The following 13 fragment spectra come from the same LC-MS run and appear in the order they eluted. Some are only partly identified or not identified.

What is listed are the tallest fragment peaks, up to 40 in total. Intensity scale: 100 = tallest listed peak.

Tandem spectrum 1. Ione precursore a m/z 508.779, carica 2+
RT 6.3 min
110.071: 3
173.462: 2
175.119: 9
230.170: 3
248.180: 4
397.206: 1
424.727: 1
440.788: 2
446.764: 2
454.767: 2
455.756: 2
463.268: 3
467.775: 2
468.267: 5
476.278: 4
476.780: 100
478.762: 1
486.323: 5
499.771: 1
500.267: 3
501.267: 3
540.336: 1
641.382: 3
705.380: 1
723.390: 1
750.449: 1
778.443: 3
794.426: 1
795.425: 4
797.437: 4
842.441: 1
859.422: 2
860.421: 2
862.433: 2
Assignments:
imm. H	110.071
y1	175.119
whole tag	230.170
p-CH4SO²⁺	476.780
p-H2O²⁺	499.771
p-NH3²⁺	500.267
b4-CH4SO	540.336
b5-CH4SO	641.382
b5	705.380
b6-CH4SO	778.443
b6	842.441
Candidate: (+229.16)-GAM(+15.99)VTHR, fairly confident, 90%
Modifications: a TMT 6/10/11-plex tag on the N-terminus and oxidation on M3
Elemental formula: C39[13C]4H74N13[15N]O12S
Cleavages seen: 2 of 6
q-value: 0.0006

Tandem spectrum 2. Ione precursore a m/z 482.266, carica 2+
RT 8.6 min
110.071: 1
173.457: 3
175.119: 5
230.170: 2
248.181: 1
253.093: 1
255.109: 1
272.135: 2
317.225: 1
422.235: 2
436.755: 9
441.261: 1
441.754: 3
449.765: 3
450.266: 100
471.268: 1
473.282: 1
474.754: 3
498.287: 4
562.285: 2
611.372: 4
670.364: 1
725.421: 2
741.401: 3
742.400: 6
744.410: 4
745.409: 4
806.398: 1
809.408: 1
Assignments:
y1	175.119
whole tag	230.170
y2-NH3	272.135
p-CH4SO²⁺	450.266
y4	473.282
b4-CH4SO	498.287
b4	562.285
b5-CH4SO	611.372
Candidate: (+229.16)-GGM(+15.99)AINR, fairly confident, 90%
Modifications: a TMT 6/10/11-plex tag on the N-terminus and oxidation on M3
Elemental formula: C36[13C]4H71N12[15N]O12S
Cleavages seen: 3 of 6
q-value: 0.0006

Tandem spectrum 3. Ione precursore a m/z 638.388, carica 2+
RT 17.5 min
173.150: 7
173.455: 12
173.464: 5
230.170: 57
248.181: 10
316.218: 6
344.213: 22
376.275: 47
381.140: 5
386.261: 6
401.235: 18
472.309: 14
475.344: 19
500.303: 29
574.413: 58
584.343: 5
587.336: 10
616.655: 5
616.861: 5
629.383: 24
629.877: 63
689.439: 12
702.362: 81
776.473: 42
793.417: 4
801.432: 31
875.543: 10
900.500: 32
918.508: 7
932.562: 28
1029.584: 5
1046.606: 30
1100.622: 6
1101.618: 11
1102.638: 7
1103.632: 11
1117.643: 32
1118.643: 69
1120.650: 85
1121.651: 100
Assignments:
whole tag	230.170
a1	316.218
b1	344.213
y1	376.275
b2	401.235
a3	472.309
y2	475.344
b3	500.303
y3	574.413
b4	587.336
p-H2O²⁺	629.383
p-NH3²⁺	629.877
y4	689.439
b5	702.362
y5	776.473
b6	801.432
y6	875.543
b7	900.500
y7	932.562
Candidate: (+229.16)-NGVSDVVK(+229.16), confident, 99%
Modifications: a TMT 6/10/11-plex tag on the N-terminus and a TMT 6/10/11-plex tag on K8
Elemental formula: C50[13C]8H100N12[15N]2O17
Cleavages seen: 7 of 7
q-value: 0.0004

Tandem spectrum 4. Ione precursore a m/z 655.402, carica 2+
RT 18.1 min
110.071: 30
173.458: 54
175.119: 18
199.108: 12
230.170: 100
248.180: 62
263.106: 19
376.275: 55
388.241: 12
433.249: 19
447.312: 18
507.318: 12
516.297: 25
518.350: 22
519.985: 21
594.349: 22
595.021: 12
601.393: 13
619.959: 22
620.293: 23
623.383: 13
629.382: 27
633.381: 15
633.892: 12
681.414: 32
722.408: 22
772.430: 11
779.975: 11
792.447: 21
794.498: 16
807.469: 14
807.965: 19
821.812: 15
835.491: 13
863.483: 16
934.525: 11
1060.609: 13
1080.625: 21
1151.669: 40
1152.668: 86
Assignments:
whole tag	230.170
y1	376.275
b2	388.241
y2	447.312
b3	516.297
y3	518.350
b4	629.382
y4	681.414
b5	792.447
y5	794.498
a6	835.491
b6	863.483
b7	934.525
Candidate: (+229.16)-GTQIYAAK(+229.16), fairly confident, 90%
Modifications: a TMT 6/10/11-plex tag on the N-terminus and a TMT 6/10/11-plex tag on K8
Elemental formula: C54[13C]8H102N12[15N]2O16
Cleavages seen: 6 of 7
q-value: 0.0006

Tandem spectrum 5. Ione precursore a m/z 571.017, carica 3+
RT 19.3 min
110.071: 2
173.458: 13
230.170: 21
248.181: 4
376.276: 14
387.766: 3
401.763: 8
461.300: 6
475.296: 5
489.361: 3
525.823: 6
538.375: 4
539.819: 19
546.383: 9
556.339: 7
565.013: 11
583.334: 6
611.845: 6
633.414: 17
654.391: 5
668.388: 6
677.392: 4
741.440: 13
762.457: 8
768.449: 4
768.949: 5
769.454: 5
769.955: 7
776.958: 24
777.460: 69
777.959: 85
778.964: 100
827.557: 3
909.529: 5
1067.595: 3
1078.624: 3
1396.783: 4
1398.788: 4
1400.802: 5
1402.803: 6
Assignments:
whole tag	230.170
y1	376.276
b4²⁺	401.763
b5²⁺	475.296
y2	489.361
b6²⁺	539.819
y3	546.383
p-H2O³⁺	565.013
b7²⁺	583.334
b8²⁺	611.845
y4	633.414
b9²⁺	668.388
y5	762.457
y6	909.529
y8	1067.595
b6	1078.624
Candidate: (+229.16)-GK(+229.16)GTFESGLK(+229.16), confident, 99%
Modifications: a TMT 6/10/11-plex tag on the N-terminus, a TMT 6/10/11-plex tag on K2 and a TMT 6/10/11-plex tag on K10
Elemental formula: C69[13C]12H134N15[15N]3O21
Cleavages seen: 7 of 9
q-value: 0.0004

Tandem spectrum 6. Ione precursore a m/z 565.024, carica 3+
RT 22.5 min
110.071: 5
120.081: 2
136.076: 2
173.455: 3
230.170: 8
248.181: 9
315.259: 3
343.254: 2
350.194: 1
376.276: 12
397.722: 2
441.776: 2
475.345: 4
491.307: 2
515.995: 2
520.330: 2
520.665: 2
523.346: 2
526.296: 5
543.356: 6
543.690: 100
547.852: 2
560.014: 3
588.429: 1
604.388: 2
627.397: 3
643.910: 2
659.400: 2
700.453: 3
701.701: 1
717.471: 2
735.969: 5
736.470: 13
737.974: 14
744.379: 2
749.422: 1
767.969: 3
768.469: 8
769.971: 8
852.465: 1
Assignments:
whole tag	230.170
a1	315.259
b1	343.254
y1	376.276
y2	491.307
p-CH4SO³⁺	543.690
y3	604.388
b7²⁺	659.400
y4-NH3	700.453
y4	717.471
Candidate: (+229.16)-LM(+15.99)K(+229.16)EILDK(+229.16), fairly confident, 90%
Modifications: a TMT 6/10/11-plex tag on the N-terminus, oxidation on M2, a TMT 6/10/11-plex tag on K3 and a TMT 6/10/11-plex tag on K8
Elemental formula: C68[13C]12H140N13[15N]3O20S
Cleavages seen: 5 of 7
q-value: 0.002

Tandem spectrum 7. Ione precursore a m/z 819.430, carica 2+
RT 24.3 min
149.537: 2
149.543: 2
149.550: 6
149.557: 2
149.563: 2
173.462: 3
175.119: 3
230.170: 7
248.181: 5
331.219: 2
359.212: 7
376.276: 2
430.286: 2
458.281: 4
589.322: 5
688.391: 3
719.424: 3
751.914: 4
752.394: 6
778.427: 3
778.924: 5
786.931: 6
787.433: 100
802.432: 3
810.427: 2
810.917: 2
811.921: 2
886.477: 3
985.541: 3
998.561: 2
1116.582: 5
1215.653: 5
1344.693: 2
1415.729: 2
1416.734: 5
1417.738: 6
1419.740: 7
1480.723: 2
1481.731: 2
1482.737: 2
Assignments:
y1	175.119
whole tag	230.170
a1	331.219
b1	359.212
a2	430.286
b2	458.281
b3	589.322
b4	688.391
p-CH4SO²⁺	787.433
b5	802.432
p-H2O²⁺	810.427
p-NH3²⁺	810.917
y8-CH4SO	886.477
y9-CH4SO	985.541
b7-CH4SO	998.561
y10-CH4SO	1116.582
y11-CH4SO	1215.653
Candidate: (+229.16)-EVMVNM(+15.99)LNSLSR, fairly confident, 90%
Modifications: a TMT 6/10/11-plex tag on the N-terminus and oxidation on M6
Elemental formula: C65[13C]4H121N18[15N]O22S2
Cleavages seen: 6 of 11
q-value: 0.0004

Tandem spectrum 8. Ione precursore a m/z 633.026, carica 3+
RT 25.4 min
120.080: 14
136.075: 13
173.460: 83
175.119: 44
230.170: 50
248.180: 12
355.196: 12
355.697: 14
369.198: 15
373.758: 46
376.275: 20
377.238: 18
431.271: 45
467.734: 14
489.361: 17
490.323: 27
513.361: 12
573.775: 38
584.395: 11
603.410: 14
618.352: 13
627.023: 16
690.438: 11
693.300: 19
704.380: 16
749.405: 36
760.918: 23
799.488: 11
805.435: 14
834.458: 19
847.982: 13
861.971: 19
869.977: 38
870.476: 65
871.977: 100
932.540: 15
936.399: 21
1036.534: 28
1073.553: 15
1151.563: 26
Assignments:
imm. F	120.080
y1	175.119
whole tag	230.170
y4²⁺	373.758
b1	377.238
y5²⁺	431.271
b2	490.323
b3	603.410
p-H2O³⁺	627.023
b4	690.438
y10²⁺	704.380
y11²⁺	760.918
b10²⁺	805.435
b11²⁺	861.971
b7	1036.534
b8	1151.563
Candidate: (+229.16)-FILSC(+57.02)ADDK(+229.16)TLR, confident, 99%
Modifications: a TMT 6/10/11-plex tag on the N-terminus, carbamidomethylation on C5 and a TMT 6/10/11-plex tag on K9
Elemental formula: C78[13C]8H143N19[15N]2O24S
Cleavages seen: 8 of 11
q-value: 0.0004

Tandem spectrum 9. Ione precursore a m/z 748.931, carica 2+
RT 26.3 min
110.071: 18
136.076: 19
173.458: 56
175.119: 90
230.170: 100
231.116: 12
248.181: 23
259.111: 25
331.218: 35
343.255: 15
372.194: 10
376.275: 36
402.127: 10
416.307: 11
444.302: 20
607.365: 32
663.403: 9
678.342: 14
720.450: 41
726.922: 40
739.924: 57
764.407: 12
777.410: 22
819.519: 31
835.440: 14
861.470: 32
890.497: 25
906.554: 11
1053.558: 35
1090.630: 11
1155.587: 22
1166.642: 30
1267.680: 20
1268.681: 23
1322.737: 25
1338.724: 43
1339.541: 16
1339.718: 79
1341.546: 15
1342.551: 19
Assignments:
imm. Y	136.076
y1	175.119
whole tag	230.170
b1	331.218
a2	416.307
b2	444.302
b3	607.365
y6	678.342
b4	720.450
p-H2O²⁺	739.924
y7	777.410
b5	819.519
y8	890.497
b6	906.554
y9	1053.558
b8-H2O	1090.630
y10	1166.642
b10	1322.737
Candidate: (+229.16)-TLYLVSTTVDR, confident, 99%
Modifications: a TMT 6/10/11-plex tag on the N-terminus
Elemental formula: C64[13C]4H114N15[15N]O21
Cleavages seen: 7 of 10
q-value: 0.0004
Probably mixed in: (+229.16)-IYEEAWTK(+229.16), charge 2, m/z 749.42; its peaks: y1 376.275, y3 663.403, b4 764.407, b5 835.440, y7 1155.587

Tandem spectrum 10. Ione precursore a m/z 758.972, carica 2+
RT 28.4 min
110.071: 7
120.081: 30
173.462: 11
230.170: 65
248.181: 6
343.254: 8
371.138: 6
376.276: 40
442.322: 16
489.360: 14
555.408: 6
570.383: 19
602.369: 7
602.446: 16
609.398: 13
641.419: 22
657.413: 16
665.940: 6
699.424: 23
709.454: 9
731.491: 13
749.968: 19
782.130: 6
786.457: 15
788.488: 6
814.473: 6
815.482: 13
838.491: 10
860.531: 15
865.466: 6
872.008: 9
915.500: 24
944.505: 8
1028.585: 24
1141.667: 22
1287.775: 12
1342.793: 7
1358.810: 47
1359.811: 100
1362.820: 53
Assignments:
whole tag	230.170
y1	376.276
y2	489.360
y3	602.446
y6²⁺	609.398
b4	657.413
y7²⁺	665.940
y8²⁺	709.454
y4	731.491
p-H2O²⁺	749.968
b5	786.457
y5	860.531
b6	915.500
b7	1028.585
b8	1141.667
Candidate: (+42.01)-GSLK(+229.16)EELLK(+229.16), confident, 99%
Modifications: acetylation on the N-terminus, a TMT 6/10/11-plex tag on K4 and a TMT 6/10/11-plex tag on K9
Elemental formula: C63[13C]8H123N13[15N]2O20
Cleavages seen: 8 of 8
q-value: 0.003

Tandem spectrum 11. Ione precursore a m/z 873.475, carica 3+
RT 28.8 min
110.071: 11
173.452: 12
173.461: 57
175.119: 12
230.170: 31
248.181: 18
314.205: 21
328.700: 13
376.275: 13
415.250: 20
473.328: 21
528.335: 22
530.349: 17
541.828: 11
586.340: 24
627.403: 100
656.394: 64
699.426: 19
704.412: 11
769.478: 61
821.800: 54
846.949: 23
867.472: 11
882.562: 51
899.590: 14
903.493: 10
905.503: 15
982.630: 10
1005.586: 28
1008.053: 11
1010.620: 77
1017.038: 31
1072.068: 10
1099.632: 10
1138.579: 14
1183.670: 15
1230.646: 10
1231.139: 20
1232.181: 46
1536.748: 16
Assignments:
y1	175.119
whole tag	230.170
b8²⁺	541.828
b3	586.340
p-H2O³⁺	867.472
y19²⁺	1017.038
b18²⁺	1072.068
y21²⁺	1138.579
y14	1536.748
Candidate: (+229.16)-LQDAAVVRPGFLSTAEEETLSR, tentative, 60%

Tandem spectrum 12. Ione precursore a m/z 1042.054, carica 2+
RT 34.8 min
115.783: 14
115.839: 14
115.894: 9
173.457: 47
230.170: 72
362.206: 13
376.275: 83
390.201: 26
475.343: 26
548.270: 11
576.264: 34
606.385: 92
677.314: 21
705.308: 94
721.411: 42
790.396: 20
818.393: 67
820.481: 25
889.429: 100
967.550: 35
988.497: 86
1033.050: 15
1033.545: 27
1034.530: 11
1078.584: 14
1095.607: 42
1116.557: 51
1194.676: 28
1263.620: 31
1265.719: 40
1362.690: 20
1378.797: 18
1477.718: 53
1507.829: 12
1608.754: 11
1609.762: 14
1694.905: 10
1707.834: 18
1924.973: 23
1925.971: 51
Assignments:
whole tag	230.170
a1	362.206
y1	376.275
b1	390.201
y2	475.343
a3	548.270
b3	576.264
y3	606.385
a4	677.314
b4	705.308
y4	721.411
a5	790.396
b5	818.393
y5	820.481
b6	889.429
y6	967.550
b7	988.497
p-H2O²⁺	1033.050
p-NH3²⁺	1033.545
y7-NH3	1078.584
y7	1095.607
b8	1116.557
y8	1194.676
b9	1263.620
y9	1265.719
b10	1362.690
y10	1378.797
b11	1477.718
y11	1507.829
b12	1608.754
b12+i	1609.762
b13	1707.834
Candidate: (+229.16)-C(+57.02)GEEIAVQFVDMVK(+229.16), confident, 99%
Modifications: a TMT 6/10/11-plex tag on the N-terminus, carbamidomethylation on C1 and a TMT 6/10/11-plex tag on K14
Elemental formula: C86[13C]8H153N19[15N]2O27S2
Cleavages seen: 12 of 13
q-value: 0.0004

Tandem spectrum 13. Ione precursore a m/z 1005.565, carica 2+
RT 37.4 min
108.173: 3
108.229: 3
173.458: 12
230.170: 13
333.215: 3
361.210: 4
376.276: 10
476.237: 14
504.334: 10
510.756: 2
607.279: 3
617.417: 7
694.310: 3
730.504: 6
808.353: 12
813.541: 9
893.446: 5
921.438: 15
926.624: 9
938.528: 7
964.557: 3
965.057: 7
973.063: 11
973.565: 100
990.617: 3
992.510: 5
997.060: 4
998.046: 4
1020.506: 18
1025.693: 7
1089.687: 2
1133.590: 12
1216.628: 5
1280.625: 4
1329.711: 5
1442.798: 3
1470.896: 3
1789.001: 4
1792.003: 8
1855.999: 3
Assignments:
whole tag	230.170
a1	333.215
b1	361.210
y1	376.276
b2	476.237
y2	504.334
b3	607.279
y3	617.417
b4	694.310
y4	730.504
b5	808.353
y5-CH4SO	813.541
a6	893.446
b6	921.438
y6-CH4SO	926.624
p-CH4SO²⁺	973.565
y6	990.617
a7	992.510
p-NH3²⁺	997.060
b7	1020.506
y7-CH4SO	1025.693
y7	1089.687
b8	1133.590
b9-CH4SO	1216.628
b9	1280.625
b10-CH4SO	1329.711
b11-CH4SO	1442.798
y11-CH4SO	1470.896
Candidate: (+229.16)-MDMSNIVLM(+15.99)LIQK(+229.16), confident, 99%
Modifications: a TMT 6/10/11-plex tag on the N-terminus, oxidation on M9 and a TMT 6/10/11-plex tag on K13
Elemental formula: C82[13C]8H158N18[15N]2O24S3
Cleavages seen: 12 of 12
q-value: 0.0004

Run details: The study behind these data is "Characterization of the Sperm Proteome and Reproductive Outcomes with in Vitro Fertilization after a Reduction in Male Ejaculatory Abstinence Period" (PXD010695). Derived from Homo sapiens. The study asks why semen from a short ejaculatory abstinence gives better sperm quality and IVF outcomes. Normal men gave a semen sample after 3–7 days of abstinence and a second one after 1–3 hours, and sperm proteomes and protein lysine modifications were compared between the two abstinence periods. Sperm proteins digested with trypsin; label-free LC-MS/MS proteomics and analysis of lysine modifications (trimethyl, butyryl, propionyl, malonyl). Digestion was done with trypsin. Spectra were recorded on Orbitrap Fusion using HCD fragmentation.